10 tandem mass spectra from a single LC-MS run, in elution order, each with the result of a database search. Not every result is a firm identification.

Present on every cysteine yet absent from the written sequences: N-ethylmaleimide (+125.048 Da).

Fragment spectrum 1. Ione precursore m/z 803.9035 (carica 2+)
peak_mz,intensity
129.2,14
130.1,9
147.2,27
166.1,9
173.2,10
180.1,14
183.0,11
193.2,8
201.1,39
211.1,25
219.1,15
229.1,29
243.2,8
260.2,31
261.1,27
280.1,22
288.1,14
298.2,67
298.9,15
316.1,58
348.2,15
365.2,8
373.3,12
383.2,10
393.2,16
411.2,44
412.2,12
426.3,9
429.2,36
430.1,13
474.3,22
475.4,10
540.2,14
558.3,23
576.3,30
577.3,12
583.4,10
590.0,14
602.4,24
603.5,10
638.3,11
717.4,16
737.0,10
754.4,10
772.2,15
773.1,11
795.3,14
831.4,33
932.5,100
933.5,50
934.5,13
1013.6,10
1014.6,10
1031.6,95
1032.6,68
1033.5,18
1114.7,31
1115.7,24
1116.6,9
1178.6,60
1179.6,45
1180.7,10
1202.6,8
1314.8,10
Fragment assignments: {"932.5": "y9+", "1031.6": "y10+", "1032.6": "y10+ 13C", "298.2": "b3-H2O+", "1178.6": "y11+", "316.1": "b3+", "933.5": "y9+ 13C", "1179.6": "y11+ 13C", "411.2": "b4-H2O+", "201.1": "a2+", "429.2": "b4+", "831.4": "y8+", "260.2": "y2+", "576.3": "b5+", "229.1": "b2+", "147.2": "y1+", "211.1": "b2-H2O+", "602.4": "y6+", "558.3": "b5-H2O+", "474.3": "y4+", "717.4": "y7+", "590.0": "y11++", "129.2": "y1-H2O+", "288.1": "a3+", "430.1": "b4+ 13C", "577.3": "b5+ 13C", "373.3": "y3+", "412.2": "b4-H2O+ 13C", "603.5": "y6+ 13C", "243.2": "y2-NH3+"}
Candidates: {"[+42.0106]-DASLM[+15.9949]VTNDGATILK": "favoured, 75%"}

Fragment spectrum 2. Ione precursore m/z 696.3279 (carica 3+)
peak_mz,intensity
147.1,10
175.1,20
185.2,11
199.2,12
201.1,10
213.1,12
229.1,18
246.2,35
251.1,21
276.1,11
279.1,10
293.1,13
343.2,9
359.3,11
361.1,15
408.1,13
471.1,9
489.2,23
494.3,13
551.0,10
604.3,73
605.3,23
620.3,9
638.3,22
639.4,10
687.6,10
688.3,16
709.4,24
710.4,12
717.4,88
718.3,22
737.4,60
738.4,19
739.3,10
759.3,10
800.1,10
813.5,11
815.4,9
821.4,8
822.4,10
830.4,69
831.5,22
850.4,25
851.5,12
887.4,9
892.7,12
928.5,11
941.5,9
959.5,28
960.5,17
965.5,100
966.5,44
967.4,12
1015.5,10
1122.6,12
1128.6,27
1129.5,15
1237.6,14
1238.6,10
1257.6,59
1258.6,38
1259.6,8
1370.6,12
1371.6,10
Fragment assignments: {"965.5": "b9+", "717.4": "y6+", "604.3": "y5+", "830.4": "y7+", "737.4": "b7+", "1257.6": "b11+", "966.5": "b9+ 13C", "1258.6": "b11+ 13C", "246.2": "y2+", "959.5": "y8+", "1128.6": "b10+", "850.4": "b8+", "709.4": "a7+", "605.3": "y5+ 13C", "489.2": "y4+", "718.3": "y6+ 13C", "831.5": "y7+ 13C", "638.3": "b6+", "175.1": "y1+", "738.4": "b7+ 13C", "229.1": "y2-NH3+", "960.5": "y8+ 13C", "1129.5": "b10+ 13C", "361.1": "y3+", "1237.6": "y10+", "494.3": "b4+", "1122.6": "y9+", "851.5": "b8+ 13C", "1370.6": "b12+", "359.3": "y6++", "276.1": "b5++", "822.4": "a8+", "1371.6": "b12+ 13C", "639.4": "b6+ 13C", "800.1": "b14++", "1238.6": "y10+ 13C", "343.2": "y3-H2O+", "620.3": "b11-H2O++ or b6-H2O+"}
Candidates: {"RAEDGSVIDYELIDQDAR + a sodium ion in place of a proton (+21.982 Da) (site open)": "probable, 90%"}

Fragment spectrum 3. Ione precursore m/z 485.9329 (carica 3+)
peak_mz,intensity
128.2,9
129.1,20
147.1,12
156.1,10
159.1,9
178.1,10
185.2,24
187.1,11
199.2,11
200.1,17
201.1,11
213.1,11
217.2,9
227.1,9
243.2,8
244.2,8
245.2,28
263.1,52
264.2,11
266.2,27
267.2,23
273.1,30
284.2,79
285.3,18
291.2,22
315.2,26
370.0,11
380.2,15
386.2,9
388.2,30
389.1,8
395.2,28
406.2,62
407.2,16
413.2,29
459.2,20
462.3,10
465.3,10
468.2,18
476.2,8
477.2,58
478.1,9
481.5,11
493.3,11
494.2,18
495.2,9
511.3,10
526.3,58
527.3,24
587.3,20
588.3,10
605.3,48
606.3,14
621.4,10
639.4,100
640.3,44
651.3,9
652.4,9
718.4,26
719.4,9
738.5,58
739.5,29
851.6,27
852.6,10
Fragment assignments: {"639.4": "y5+", "284.2": "y2+", "406.2": "b3+", "526.3": "y4+", "477.2": "b4+", "738.5": "y6+", "263.1": "a2+", "605.3": "b5+", "640.3": "y5+ 13C", "388.2": "b3-H2O+", "273.1": "b2-H2O+", "413.2": "y3+", "739.5": "y6+ 13C", "395.2": "y3-H2O+", "851.6": "y7+", "266.2": "y2-H2O+", "718.4": "b6+", "527.3": "y4+ 13C", "291.2": "b2+", "459.2": "b4-H2O+", "129.1": "y1-H2O+", "587.3": "b5-H2O+ or b10++", "407.2": "b3+ 13C", "606.3": "b5+ 13C", "147.1": "y1+", "370.0": "y6++", "852.6": "y7+ 13C", "621.4": "y5-H2O+", "478.1": "b4+ 13C", "719.4": "b6+ 13C", "389.1": "b3-H2O+ 13C"}
Candidates: {"[+42.0106]-TFDAQIVIIEHK": "probable, 90%"}
Monoisotopic mass: 1454.7769 Da
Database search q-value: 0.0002

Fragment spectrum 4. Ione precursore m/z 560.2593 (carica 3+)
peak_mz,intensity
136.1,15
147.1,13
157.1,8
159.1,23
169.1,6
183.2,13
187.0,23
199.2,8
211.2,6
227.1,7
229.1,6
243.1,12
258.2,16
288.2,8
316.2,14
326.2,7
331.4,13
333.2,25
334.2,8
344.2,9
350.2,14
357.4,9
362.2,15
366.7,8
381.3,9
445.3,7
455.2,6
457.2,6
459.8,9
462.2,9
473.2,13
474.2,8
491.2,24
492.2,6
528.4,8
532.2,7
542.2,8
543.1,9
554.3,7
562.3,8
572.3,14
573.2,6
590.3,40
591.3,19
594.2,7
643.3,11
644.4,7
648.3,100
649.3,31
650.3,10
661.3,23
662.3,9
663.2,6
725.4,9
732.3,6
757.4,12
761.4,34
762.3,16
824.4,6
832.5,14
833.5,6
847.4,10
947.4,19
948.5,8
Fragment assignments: {"648.3": "y5+", "590.3": "b5+", "761.4": "y6+", "649.3": "y5+ 13C", "333.2": "y2+", "491.2": "b4+", "159.1": "imm W", "661.3": "b6+", "591.3": "y4+", "947.4": "y8+", "762.3": "y6+ 13C", "362.2": "b3+", "316.2": "y2-NH3+", "572.3": "b5-H2O+", "832.5": "y7+", "473.2": "b4-H2O+", "147.1": "y1+", "243.1": "b2-H2O+", "643.3": "b6-H2O+", "847.4": "b8+", "381.3": "y6++", "462.2": "y3+", "344.2": "b3-H2O+", "662.3": "b6+ 13C", "459.8": "b9++", "366.7": "b7++", "948.5": "y8+ 13C", "445.3": "y3-NH3+", "492.2": "b4+ 13C", "732.3": "b7+", "833.5": "y7+ 13C"}
Candidates: {"[+42.0106]-M[+15.9949]ATEVAADALGEEWK": "favoured, 75%"}

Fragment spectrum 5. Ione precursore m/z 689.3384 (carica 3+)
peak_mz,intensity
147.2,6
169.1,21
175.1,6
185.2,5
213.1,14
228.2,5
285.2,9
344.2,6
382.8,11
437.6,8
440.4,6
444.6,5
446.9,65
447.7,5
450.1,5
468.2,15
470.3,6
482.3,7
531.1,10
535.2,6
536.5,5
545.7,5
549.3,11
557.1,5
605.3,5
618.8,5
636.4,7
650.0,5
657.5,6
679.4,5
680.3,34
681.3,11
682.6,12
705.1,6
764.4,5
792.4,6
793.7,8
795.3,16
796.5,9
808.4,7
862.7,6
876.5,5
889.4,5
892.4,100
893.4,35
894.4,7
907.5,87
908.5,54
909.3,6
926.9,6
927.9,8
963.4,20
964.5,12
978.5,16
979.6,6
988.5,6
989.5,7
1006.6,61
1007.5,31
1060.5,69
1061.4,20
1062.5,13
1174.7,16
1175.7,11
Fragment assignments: {"892.4": "y8+", "907.5": "b9+", "1060.5": "y10+", "446.9": "y8++", "1006.6": "b10+", "908.5": "b9+ 13C", "893.4": "y8+ 13C", "680.3": "y6+", "1007.5": "b10+ 13C", "169.1": "b2-NH3+", "963.4": "y9+", "1061.4": "y10+ 13C", "795.3": "y7+", "1174.7": "b12+", "964.5": "y9+ 13C", "549.3": "y5+", "681.3": "y6+ 13C", "1175.7": "b12+ 13C", "531.1": "y10++", "796.5": "y7+ 13C", "636.4": "b13++", "989.5": "b10-NH3+", "482.3": "y9++", "657.5": "b7+", "175.1": "y1+", "988.5": "b10-H2O+", "344.2": "y3-NH3+", "889.4": "b9-H2O+"}
Candidates: {"KGFIGPGIDVPAPDMSTGER with a sodium ion in place of a proton (+21.982 Da) (unlocalised)": "uncertain, 40%"}

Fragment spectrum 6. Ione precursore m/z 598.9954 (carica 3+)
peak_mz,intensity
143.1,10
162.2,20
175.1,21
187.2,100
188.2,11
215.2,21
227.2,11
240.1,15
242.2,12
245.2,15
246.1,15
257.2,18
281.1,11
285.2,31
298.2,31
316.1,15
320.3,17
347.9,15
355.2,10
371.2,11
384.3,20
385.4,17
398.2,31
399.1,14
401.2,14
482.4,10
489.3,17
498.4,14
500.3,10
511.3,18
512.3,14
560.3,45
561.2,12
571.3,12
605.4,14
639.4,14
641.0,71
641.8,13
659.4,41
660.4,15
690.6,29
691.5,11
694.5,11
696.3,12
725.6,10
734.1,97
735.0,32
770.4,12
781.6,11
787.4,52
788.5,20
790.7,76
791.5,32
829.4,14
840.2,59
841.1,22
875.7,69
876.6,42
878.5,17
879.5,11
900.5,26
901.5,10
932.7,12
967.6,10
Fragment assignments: {"787.4": "y7+", "560.3": "y5+", "659.4": "y6+", "398.2": "b3+", "285.2": "b2+", "900.5": "y8+", "175.1": "y1+", "788.5": "y7+ 13C", "511.3": "b4+", "257.2": "a2+", "489.3": "y4+", "245.2": "y4++", "246.1": "y2+", "660.4": "y6+ 13C", "639.4": "b5+", "561.2": "y5+ 13C", "770.4": "y7-NH3+", "901.5": "y8+ 13C"}
Candidates: {"[+42.0106]-LEILQQQLQVANEAR": "favoured, 80%"}

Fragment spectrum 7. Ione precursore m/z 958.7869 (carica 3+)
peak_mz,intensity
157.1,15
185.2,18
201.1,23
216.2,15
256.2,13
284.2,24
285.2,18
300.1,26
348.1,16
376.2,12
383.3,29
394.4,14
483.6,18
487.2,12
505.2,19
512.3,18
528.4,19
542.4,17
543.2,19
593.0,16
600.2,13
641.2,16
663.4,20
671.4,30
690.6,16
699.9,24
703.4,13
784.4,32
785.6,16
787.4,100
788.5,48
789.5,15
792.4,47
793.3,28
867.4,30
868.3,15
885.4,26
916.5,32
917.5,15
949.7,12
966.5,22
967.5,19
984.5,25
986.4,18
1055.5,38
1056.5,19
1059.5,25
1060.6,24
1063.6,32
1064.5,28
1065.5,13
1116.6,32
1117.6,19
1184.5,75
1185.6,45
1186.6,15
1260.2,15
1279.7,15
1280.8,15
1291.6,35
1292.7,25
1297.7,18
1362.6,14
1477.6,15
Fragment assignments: {"787.4": "y7+", "1184.5": "b10+", "788.5": "y7+ 13C", "792.4": "b14++", "1055.5": "b9+", "1291.6": "y10+", "1063.6": "y9+", "916.5": "y8+", "784.4": "b6+", "671.4": "b5+", "885.4": "b7+", "1292.7": "y10+ 13C", "984.5": "b8+", "699.9": "b12++", "966.5": "b8-H2O+", "528.4": "b9++", "505.2": "y4+", "543.2": "b4+", "1056.5": "b9+ 13C", "1297.7": "b11+", "593.0": "b10++", "785.6": "b6+ 13C", "917.5": "y8+ 13C", "1279.7": "b11-H2O+", "394.4": "y7++", "1362.6": "y11+"}
Candidates: {"[+42.0106]-AYHEQLTVAEITNACFEPANQMVK": "uncertain, 50%"}

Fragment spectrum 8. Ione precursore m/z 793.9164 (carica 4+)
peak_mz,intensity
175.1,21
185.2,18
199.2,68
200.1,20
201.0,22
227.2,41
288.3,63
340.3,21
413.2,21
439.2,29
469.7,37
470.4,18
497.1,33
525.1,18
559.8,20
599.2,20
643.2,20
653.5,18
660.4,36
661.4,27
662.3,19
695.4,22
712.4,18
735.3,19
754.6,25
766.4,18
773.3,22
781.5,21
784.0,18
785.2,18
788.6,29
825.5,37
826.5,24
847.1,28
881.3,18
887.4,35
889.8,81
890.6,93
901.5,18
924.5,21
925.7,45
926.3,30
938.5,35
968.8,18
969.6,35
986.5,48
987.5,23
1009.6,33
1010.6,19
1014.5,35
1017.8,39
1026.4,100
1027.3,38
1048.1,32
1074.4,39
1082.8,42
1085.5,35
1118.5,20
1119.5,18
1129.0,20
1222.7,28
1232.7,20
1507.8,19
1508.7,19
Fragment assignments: {"1026.4": "y19++", "889.8": "y16++", "199.2": "a2+", "288.3": "y2+", "986.5": "y9+", "925.7": "y17++", "1082.8": "y20++", "227.2": "b2+", "825.5": "b7+", "660.4": "y6+", "938.5": "b8+", "887.4": "y8+", "1085.5": "y10+", "1009.6": "b9+", "1222.7": "y11+", "754.6": "y13++", "826.5": "b7+ 13C", "987.5": "y9+ 13C", "773.3": "y7+", "413.2": "b7++", "175.1": "y1+", "1118.5": "y21++", "1010.6": "b9+ 13C", "1508.7": "y13+ 13C", "1507.8": "y13+"}
Candidates: {"IIQENLNLALNSASAIGCHVVNIGAEDLR": "secure, 98%"}
Monoisotopic mass: 3171.6346 Da
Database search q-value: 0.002

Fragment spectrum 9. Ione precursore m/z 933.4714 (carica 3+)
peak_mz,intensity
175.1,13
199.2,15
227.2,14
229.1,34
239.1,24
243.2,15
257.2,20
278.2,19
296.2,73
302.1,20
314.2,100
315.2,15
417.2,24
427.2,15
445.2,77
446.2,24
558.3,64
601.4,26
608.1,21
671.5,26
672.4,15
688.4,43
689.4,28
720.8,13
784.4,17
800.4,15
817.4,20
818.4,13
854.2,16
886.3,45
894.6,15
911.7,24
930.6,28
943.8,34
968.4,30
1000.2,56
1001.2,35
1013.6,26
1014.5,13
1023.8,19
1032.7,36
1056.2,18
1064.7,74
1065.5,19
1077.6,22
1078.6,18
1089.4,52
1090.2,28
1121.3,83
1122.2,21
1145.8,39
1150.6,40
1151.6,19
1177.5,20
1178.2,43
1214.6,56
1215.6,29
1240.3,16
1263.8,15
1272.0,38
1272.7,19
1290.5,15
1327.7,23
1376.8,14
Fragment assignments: {"314.2": "b3+", "1121.3": "y19++", "445.2": "b4+", "1064.7": "y18++", "558.3": "b5+", "1000.2": "y17++", "1214.6": "y10+", "886.3": "y15++", "688.4": "y6+", "1272.0": "y22++", "943.8": "y16++", "229.1": "a2+", "1215.6": "y10+ 13C", "930.6": "y8+", "671.5": "b6+", "601.4": "y5+", "239.1": "b2-H2O+", "446.2": "b4+ 13C", "417.2": "a4+", "1327.7": "y11+", "1077.6": "y9+", "608.1": "y10++", "1177.5": "y20++", "817.4": "y7+", "257.2": "b2+", "1078.6": "y9+ 13C", "1056.2": "b18++", "427.2": "b4-H2O+", "800.4": "b7+", "672.4": "b6+ 13C", "175.1": "y1+", "818.4": "y7+ 13C", "720.8": "y12++"}
Candidates: {"[+42.0106]-ITGMLLEIDNSELLHM[+15.9949]LESPESLR": "probable, 85%"}
Monoisotopic mass: 2797.3878 Da
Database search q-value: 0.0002

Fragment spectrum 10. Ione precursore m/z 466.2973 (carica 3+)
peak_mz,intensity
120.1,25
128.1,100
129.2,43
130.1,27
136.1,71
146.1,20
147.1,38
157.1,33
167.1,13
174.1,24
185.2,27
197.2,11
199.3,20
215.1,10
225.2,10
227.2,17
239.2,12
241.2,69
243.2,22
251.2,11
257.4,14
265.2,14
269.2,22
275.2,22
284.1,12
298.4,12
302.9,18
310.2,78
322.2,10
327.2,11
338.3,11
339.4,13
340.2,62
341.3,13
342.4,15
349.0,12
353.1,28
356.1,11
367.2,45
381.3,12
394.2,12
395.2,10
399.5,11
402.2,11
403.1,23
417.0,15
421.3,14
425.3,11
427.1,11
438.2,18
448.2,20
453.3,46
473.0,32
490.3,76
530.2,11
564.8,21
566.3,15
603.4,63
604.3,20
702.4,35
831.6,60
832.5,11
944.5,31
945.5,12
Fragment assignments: {"128.1": "a1+", "490.3": "y4+", "241.2": "a2+", "603.4": "y5+", "340.2": "b3+", "831.6": "y7+", "453.3": "b4+", "147.1": "y1+", "702.4": "y6+", "473.0": "y8++", "944.5": "y8+", "403.1": "y3+", "275.2": "y2+", "269.2": "b2+", "564.8": "y10++", "604.3": "y5+ 13C", "566.3": "b5+", "945.5": "y8+ 13C", "251.2": "b2-H2O+", "832.5": "y7+ 13C", "425.3": "a4+", "322.2": "b3-H2O+"}
Candidates: {"[+42.0106]-LIALLEVLSQKK": "probable, 85%"}
Monoisotopic mass: 1395.8701 Da
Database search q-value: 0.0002

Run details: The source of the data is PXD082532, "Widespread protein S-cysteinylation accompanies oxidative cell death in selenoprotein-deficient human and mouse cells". Species listed for the study: Homo sapiens and Mus musculus. Proteins were cut into peptides with trypsin. The mass spectrometer used was Orbitrap Fusion Lumos, with HCD as the fragmentation method. Fragment tolerance: 0.5 m/z.